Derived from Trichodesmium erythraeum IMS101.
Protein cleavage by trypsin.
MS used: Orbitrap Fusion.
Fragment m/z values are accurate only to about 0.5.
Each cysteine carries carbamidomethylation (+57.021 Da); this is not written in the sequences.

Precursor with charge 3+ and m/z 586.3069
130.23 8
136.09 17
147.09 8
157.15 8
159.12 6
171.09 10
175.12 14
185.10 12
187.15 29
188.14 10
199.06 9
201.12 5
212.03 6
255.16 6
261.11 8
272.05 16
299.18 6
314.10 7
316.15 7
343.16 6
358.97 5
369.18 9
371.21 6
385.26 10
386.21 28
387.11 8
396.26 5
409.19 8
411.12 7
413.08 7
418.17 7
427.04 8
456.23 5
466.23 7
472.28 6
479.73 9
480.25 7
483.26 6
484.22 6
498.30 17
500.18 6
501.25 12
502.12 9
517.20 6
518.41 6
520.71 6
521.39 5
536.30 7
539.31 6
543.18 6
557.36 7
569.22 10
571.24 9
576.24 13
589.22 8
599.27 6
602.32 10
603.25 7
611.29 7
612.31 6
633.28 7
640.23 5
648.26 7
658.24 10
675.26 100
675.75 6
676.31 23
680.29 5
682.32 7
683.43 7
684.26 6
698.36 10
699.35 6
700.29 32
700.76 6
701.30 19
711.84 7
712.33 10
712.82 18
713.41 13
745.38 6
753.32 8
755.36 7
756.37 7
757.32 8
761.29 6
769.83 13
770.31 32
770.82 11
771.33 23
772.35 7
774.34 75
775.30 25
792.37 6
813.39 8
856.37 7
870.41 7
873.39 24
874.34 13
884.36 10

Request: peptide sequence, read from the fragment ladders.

At charge 3+, a precursor m/z of 586.3069 gives a neutral mass of 1755.899 Da.

y series | from C-terminus | start H2O + H+ (19.018):
y1 175.12: +156.10 = R
y2 272.05: +96.93 = P
y3 386.21: +114.16 = N
y4 501.25: +115.04 = D
y6 675.26: +174.01 = a gap consistent with S + S
y7 774.34: +99.08 = V
y8 873.39: +99.05 = V
Delta mass, final y ion to intact peptide (MH+): 883.52 = a gap that this step does not resolve

Start at 1.007 (a proton) and follow the b series from the N-terminus:
b2 185.10: +184.09 = a gap, perhaps A + L/I, or P + S
b4 385.26: +200.16 = a gap, perhaps A + E, or L/I + S, or T + V
b5 498.30: +113.04 = L/I
b7 700.29: +201.99 = a gap, perhaps A + M, or D + S, or T + T
b8 813.39: +113.10 = L/I
b9 884.36: +70.97 = A

These steps get as far as [184.09][200.16]L[201.99]LAVV[174.01]DNPR, leaving the gaps open. L stands for leucine or isoleucine, which have the same mass.

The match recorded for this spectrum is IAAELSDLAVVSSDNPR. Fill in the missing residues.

184.09: IA, 184.121 by calculation
200.16: AE, 200.080 by calculation
201.99: SD, 202.059 by calculation
174.01: SS, 174.064 by calculation
Whole peptide: calculated 1755.900 Da, measured 1755.899.

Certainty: 99%
Matched peaks: 157.15: a2, 175.12: y1, 185.10: b2, 255.16: y2-NH3, 272.05: y2, 369.18: y3-NH3, 385.26: b4, 386.21: y3, 387.11: y3 iso1, 480.25: b5-H2O, 498.30: b5, 501.25: y4, 571.24: y5-NH3, 576.24: b12-H2O²⁺, 658.24: y6-NH3, 675.26: y6, 682.32: b7-H2O, 700.29: b7, 757.32: y7-NH3, 774.34: y7, 775.30: y7 iso1, 813.39: b8, 873.39: y8, 874.34: y8 iso1, 884.36: b9